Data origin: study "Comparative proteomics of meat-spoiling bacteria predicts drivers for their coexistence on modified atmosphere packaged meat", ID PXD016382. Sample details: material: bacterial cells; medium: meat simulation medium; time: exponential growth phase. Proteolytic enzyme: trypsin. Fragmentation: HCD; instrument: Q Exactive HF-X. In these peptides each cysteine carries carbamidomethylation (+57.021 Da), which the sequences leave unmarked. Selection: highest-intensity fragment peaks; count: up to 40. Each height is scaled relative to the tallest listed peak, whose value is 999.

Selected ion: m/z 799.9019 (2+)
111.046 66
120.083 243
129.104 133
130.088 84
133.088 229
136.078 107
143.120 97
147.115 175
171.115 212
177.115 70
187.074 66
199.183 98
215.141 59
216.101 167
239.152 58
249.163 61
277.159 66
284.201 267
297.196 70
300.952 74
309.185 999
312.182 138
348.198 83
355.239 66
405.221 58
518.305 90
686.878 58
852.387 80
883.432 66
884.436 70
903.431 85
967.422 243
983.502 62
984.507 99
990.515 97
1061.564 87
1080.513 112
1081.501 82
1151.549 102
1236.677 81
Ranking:
* GEIEDDYRIDFVK	toss-up
Neutral mass: 1597.789 Da
Annotation: 120.083 [immonium F]; 130.088 [y1-NH3]; 136.078 [immonium Y]; 147.115 [y1]; 187.074 [b2]